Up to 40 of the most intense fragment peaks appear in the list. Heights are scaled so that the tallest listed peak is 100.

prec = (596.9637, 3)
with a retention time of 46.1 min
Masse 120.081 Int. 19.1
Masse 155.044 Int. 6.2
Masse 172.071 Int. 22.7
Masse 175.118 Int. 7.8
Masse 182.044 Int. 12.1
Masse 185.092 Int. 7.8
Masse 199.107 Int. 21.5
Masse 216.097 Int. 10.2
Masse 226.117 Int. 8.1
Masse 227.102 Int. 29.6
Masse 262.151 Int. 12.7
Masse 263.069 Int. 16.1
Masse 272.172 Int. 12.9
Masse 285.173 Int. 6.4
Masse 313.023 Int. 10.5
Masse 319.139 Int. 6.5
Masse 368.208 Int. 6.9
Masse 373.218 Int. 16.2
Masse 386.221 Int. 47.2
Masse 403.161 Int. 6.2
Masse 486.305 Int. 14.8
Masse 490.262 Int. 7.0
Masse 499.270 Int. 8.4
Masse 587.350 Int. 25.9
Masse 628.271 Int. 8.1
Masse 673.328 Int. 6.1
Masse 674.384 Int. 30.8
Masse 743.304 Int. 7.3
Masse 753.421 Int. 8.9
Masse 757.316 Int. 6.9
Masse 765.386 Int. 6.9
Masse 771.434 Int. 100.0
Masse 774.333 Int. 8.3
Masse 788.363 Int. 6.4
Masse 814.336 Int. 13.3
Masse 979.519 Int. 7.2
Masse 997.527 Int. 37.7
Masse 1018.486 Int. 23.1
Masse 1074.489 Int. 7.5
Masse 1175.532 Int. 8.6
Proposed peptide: GNFTGSVEPEPSTLTPR, probability 99%
Modified residues: none; Molecular formula: C77H121N21O28; Calculated mass: 1787.8690 Da; Precursor error: +0.2 ppm; Matched intensity: 73%; Measured neutral mass: 1787.869 Da; Stretches of unproven order: G1-N2, T4-E8, P9-E10
Fragment ions: 175.118 is y1 | 272.172 is y2 | 373.218 is y3 | 486.305 is y4 | 587.350 is y5 | 674.384 is y6 | 771.434 is y7 | 386.221 is y7^2 | 997.527 is y9 | 499.270 is y9^2 | 172.071 is b2 | 319.139 is b3 | 285.173 is y5-H2O^2 | 753.421 is y7-H2O | 979.519 is y9-H2O | 490.262 is y9-H2O^2 | 155.044 is b2-NH3 | 403.161 is b4-NH3 | 774.333 is b8-H2O | 185.092 is PS internal | 199.107 is TP internal | 227.102 is EP internal | 120.081 is F immonium

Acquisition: This one is from Homo sapiens. Protein digestion was performed with trypsin. Fragmentation was carried out by HCD.